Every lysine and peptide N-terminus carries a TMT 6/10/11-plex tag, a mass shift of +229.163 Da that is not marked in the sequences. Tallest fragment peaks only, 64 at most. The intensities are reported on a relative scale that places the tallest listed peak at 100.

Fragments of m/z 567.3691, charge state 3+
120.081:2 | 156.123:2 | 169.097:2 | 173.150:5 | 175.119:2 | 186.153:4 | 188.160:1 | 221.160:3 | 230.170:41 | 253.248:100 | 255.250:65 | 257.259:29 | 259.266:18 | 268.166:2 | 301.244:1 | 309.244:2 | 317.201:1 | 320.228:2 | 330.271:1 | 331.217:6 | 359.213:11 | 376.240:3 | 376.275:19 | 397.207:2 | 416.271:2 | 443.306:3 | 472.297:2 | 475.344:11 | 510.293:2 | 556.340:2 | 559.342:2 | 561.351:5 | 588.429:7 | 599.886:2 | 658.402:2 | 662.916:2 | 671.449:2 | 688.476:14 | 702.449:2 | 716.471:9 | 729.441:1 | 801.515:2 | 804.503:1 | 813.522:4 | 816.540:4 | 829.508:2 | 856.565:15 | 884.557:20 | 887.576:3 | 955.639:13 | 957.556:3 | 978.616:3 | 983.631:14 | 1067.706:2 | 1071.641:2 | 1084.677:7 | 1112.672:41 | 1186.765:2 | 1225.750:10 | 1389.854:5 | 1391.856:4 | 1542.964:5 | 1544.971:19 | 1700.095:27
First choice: EKPAVELVK
Estimated confidence: 99%
Mods: only the fixed ones
Monoisotopic mass: 1699.0852 Da
Neutral mass: 1699.085 Da
Marked peaks:
230.170,tag ion
268.166,internal PAV
331.217,a1
359.213,b1
376.275,y1
397.207,internal PAVE
475.344,y2
510.293,internal PAVEL
588.429,y3
662.916,b8^2
671.449,y8^2
688.476,a2
716.471,b2
813.522,b3
816.540,y5
856.565,a4
884.557,b4
887.576,y6
955.639,a5
983.631,b5
1084.677,a6
1112.672,b6
1225.750,b7
1700.095,prec

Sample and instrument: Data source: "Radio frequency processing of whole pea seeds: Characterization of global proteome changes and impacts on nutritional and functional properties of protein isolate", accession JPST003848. The sample comes from Lathyrus oleraceus subsp. oleraceus. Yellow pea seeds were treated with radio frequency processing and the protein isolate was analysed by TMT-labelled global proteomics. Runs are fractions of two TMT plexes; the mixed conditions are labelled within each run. Protease for the digest: trypsin. Spectra were acquired on Q Exactive.